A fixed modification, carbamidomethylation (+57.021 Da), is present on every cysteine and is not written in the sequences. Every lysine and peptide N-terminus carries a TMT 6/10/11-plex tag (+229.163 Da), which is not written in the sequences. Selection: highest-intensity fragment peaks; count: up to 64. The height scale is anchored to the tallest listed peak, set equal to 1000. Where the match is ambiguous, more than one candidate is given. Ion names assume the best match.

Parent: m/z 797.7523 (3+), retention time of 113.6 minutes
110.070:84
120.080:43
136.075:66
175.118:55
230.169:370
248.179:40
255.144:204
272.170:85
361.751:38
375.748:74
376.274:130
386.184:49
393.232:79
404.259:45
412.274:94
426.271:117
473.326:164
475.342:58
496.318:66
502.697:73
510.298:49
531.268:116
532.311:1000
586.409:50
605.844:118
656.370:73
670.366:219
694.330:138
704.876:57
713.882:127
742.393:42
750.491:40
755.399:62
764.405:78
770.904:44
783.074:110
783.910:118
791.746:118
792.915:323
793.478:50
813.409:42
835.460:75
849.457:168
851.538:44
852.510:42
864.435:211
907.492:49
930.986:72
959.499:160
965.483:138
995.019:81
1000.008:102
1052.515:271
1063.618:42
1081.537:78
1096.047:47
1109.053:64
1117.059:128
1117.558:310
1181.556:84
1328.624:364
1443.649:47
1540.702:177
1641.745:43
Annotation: y1 +R (175.12), y2 +P (272.17), y5 +GAM (531.27), y6 +Y (694.33), y8 +GL (864.44), y9 +T (965.48), y10 +S (1052.52), y11 +E (1181.56), y12 +F (1328.62), y13 +D (1443.65), y14 +P (1540.70), y15 +T (1641.75), y16^2 +K (1000.01), b1 +Y (393.23), b2 +K (750.49), b2^2 (375.75), b3 +T (851.54), b3^2 (426.27), b5 +PD (1063.62), b5^2 (532.31), b6^2 +F (605.84), b7^2 +E (670.37), b8^2 +S (713.88), b9^2 +T (764.41), b10^2 +G (792.92), b11^2 +L (849.46), b12^2 +Y (930.99), b13^2 +G (959.50), b14^2 +A (995.02), y2-NH3 (255.14), y3-NH3 (386.18), b8-H2O^2 (704.88), b9-H2O^2 (755.40), b10-H2O^2 (783.91), precursor-H2O^3 (791.75), immonium F (120.08), immonium Y (136.08), cleaved tag (230.17)
Best candidate: YKTPDFESTGLYGAMPR (confidence 99%)
Molecular formula: C103[13C]8H169N23[15N]2O31S | Monoisotopic mass: 2390.2346 Da | Precursor error: +0.2 ppm | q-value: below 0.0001

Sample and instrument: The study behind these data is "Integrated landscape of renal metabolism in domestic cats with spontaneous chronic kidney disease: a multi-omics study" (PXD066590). The sample was taken from Felis catus. Sample details: material: kidney cortex. Proteolysis was carried out with trypsin. Spectrometer: Orbitrap Fusion Lumos.